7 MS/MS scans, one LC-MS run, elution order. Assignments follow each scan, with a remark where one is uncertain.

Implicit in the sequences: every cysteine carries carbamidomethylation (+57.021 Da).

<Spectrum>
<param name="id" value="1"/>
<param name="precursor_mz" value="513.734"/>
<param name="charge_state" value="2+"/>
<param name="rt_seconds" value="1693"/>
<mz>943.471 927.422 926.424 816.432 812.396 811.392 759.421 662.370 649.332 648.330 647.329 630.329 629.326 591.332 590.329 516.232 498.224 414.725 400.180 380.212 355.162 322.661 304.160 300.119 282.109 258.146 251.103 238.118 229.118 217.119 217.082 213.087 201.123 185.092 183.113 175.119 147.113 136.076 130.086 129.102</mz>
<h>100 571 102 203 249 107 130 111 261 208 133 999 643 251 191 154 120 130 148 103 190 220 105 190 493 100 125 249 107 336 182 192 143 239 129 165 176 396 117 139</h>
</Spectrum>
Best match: TDYEEIEK
ID confidence: 0.60
Could also be: -
Explained peaks:
129.102 → y1-H2O
130.086 → y1-NH3
136.076 → Imm-Y
147.113 → y1
217.082 → b2
258.146 → y2-H2O
629.326 → y5-H2O
647.329 → y5

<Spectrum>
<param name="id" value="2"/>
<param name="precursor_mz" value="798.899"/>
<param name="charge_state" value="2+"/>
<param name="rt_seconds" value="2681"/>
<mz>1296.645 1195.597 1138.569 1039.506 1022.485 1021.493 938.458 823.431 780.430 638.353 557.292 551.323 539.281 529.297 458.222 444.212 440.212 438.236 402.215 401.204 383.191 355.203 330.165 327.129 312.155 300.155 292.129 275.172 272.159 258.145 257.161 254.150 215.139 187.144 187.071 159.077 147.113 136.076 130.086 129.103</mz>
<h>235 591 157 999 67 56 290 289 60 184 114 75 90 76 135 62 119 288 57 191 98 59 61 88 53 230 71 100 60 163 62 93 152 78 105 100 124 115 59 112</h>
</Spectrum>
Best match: ADLTGVTDGQSLYQK with an M+1 precursor
ID confidence: 0.99
Could also be: -
Modified residues: none
Bond coverage: 12 of 14
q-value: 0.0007
Explained peaks:
129.103 → y1-H2O
130.086 → y1-NH3
136.076 → Imm-Y
147.113 → y1
159.077 → a2
187.071 → b2
187.144 → int. LT-CO
215.139 → int. LT
257.161 → y2-H2O
258.145 → y2-NH3
272.159 → a3
275.172 → y2
292.129 → int. YQ
300.155 → b3
312.155 → int. DLT-H2O
330.165 → int. DLT
383.191 → b4-H2O
401.204 → b4
438.236 → y3
440.212 → b5-H2O
458.222 → b5
529.297 → a6
539.281 → b6-H2O
551.323 → y4
557.292 → b6
638.353 → y5
823.431 → y7
938.458 → y8
1021.493 → y9-H2O
1022.485 → y9-NH3
1039.506 → y9
1138.569 → y10
1195.597 → y11
1296.645 → y12

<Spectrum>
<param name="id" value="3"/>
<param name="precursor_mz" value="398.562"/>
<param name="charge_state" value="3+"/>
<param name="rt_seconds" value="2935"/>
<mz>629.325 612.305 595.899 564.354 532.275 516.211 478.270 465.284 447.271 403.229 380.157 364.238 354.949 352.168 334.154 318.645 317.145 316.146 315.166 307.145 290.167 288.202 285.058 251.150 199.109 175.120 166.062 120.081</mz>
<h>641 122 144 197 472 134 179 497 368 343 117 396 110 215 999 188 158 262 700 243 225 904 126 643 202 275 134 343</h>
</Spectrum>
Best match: IHLTVPEDLR with an M+1 precursor
ID confidence: 0.99
Could also be: -
Modified residues: none
Bond coverage: 8 of 9
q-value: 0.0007
Explained peaks:
175.120 → y1
251.150 → b2
288.202 → y2
315.166 → y5^2
364.238 → b3
403.229 → y3
447.271 → b4-H2O
465.284 → b4
532.275 → y4
564.354 → b5
612.305 → y5-NH3
629.325 → y5

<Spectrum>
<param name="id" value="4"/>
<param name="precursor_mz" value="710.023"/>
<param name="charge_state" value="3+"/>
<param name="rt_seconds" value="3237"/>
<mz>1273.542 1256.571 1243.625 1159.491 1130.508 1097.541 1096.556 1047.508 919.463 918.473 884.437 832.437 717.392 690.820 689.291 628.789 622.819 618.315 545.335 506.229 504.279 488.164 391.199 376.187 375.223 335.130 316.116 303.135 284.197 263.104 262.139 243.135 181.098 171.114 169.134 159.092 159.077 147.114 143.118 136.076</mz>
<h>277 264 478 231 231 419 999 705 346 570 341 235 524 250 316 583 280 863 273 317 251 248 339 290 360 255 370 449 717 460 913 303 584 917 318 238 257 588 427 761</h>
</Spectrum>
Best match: AVLLN(deam)GEGEPVESNVNLSER with an M+1 precursor
ID confidence: 0.90
Could also be: -
Modified residues: deamidation on N5
Bond coverage: 9 of 19
Explained peaks:
143.118 → a2
171.114 → b2
284.197 → b3
316.116 → int. EGE
391.199 → y3
504.279 → y4
618.315 → y5
717.392 → y6
884.437 → b9
918.473 → y8
1047.508 → y9
1243.625 → y11

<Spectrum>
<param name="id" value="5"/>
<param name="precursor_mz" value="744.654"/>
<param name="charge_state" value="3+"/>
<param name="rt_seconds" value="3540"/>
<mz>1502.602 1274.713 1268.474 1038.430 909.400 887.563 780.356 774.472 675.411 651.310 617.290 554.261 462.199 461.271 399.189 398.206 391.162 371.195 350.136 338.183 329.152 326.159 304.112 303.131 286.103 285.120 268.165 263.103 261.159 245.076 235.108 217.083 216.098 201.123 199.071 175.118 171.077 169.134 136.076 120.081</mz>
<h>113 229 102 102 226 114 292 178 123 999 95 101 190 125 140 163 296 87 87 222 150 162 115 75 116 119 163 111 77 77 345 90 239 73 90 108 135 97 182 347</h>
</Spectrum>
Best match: DFQAPVASFDDEEEPSEYR with an M+1 precursor
ID confidence: 0.99
Could also be: -
Modified residues: none
Bond coverage: 12 of 18
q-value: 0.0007
Explained peaks:
120.081 → Imm-F
136.076 → Imm-Y
175.118 → y1
199.071 → int. SE-H2O
217.083 → int. SE
235.108 → a2
245.076 → int. DE
263.103 → b2
268.165 → int. APV
326.159 → y5^2
338.183 → y2
350.136 → int. SFD
391.162 → b3
462.199 → b4
554.261 → y4
617.290 → int. PVASFD
651.310 → y5
780.356 → y6
909.400 → y7
1038.430 → y8
1268.474 → y10
1502.602 → y12

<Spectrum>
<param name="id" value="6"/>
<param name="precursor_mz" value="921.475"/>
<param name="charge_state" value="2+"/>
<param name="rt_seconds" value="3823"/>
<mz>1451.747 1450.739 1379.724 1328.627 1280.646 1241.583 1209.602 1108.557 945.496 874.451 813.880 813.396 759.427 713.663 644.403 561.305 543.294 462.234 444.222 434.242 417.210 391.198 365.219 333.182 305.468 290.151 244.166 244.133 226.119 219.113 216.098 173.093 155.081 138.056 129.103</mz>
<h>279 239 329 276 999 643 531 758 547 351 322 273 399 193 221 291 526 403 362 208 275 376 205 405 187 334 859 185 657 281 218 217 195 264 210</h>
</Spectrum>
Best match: ATAFAVATYAN(deam)DLSSIPK with an M+1 precursor
ID confidence: 0.90
Could also be: -
Modified residues: deamidation on N11
Bond coverage: 12 of 17
Explained peaks:
129.103 → y1-H2O
155.081 → b2-H2O
173.093 → b2
219.113 → int. AF
226.119 → b3-H2O
244.133 → b3
244.166 → y2
290.151 → int. AFA
391.198 → b4
434.242 → a5
444.222 → b5-H2O
462.234 → b5
543.294 → b6-H2O
561.305 → b6
644.403 → y6
759.427 → y7
874.451 → y8
945.496 → y9
1108.557 → y10
1209.602 → y11
1280.646 → y12
1379.724 → y13
1450.739 → y14
1451.747 → y14 isotope

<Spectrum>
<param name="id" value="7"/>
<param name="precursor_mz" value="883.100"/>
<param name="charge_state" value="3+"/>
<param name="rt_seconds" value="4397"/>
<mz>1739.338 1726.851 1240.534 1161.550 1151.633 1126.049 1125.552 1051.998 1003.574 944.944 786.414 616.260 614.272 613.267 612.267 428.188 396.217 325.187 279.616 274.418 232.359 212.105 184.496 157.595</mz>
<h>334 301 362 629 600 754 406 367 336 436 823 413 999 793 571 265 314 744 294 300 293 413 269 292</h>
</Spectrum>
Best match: NPLAFTLYTGDLVSHDDPATQVDR with an M+2 precursor
ID confidence: 0.90
Could also be: -
Modified residues: none
Bond coverage: 7 of 23
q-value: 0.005
Explained peaks:
212.105 → b2
325.187 → b3
396.217 → b4
612.267 → y11-NH3^2
786.414 → y7
944.944 → y17^2
1051.998 → y19^2
1125.552 → y20^2
1126.049 → y20^2 isotope
1240.534 → y11
1726.851 → b16-H2O

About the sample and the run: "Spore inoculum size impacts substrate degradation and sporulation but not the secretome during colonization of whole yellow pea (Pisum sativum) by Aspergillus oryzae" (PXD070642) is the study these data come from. Organisms in this study: Lathyrus oleraceus and Aspergillus oryzae RIB40. The study asks how spore inoculum size affects solid-state fermentation of whole yellow pea by Aspergillus oryzae, grown for 7 days. Aqueous extracts of colonized peas from different inoculum sizes were compared by secretome proteomics, alongside enzyme assays, colonization, biomass loss and sporulation. Aqueous extracts of colonized peas; SDC lysis, TCEP/CAA reduction-alkylation, Lys-C/trypsin digestion, C18 cleanup; nanoLC C18 85 min gradient, Orbitrap Exploris 480 DDA HCD, technical triplicates. The sample: material: aqueous extract of colonized pea; time: 7 days; medium: whole yellow pea (solid-state fermentation). The digesting enzyme was trypsin. Source instrument: Orbitrap Exploris 480.